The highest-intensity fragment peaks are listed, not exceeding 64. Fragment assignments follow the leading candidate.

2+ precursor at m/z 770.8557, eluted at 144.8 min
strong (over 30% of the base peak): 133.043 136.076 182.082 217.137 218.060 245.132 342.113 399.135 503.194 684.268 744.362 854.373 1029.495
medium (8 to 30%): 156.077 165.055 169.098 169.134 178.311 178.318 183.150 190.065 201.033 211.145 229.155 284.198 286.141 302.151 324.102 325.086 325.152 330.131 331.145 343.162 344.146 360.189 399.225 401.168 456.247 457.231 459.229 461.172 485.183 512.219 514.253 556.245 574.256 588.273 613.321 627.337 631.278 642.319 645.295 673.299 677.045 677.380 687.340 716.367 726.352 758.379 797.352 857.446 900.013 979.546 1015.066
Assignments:
y1	182.08
y2	342.11
y3	399.14
y4	512.22
y6	684.27
y7	797.35
y8	854.37
b2	245.13
b4	459.23
b5	574.26
b6	687.34
b7	744.36
b8	857.45
b10	1029.50
y2-H2O	324.10
b5-H2O	556.25
b7-H2O	726.35
a2	217.14
a7	716.37
int. GC(+57.02)-CO	190.07
int. GC(+57.02)	218.06
int. LGI	284.20
int. DLG	286.14
int. VDD	330.13
int. LGC(+57.02)	331.15
int. GIGD	343.16
int. DDL	344.15
int. DLGI	399.23
int. DDLG	401.17
int. MVDD	461.17
imm. C(cam)	133.04
imm. Y	136.08
Assignment: IMVDDLGIGDLGC(+57.02)Y
Confidence: firm
Precursor error: +1.3 ppm | Cleavages seen: 10 of 13 | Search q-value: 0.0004 | From protein: Arylsulfatase F (ARSF, P54793) | Taxon: Homo sapiens | Precursor neutral mass: 1539.697 Da | Stretches of unproven order: I1-M2, V3-D4, G9-D10

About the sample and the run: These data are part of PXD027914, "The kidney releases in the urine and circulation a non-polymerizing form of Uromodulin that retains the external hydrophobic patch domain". Organism: Homo sapiens. Recorded for this sample: method: Orbitrap Fusion Lumos, chymotrypsin digest, EThcD. Proteins were digested with chymotrypsin. The data were collected using HCD fragmentation.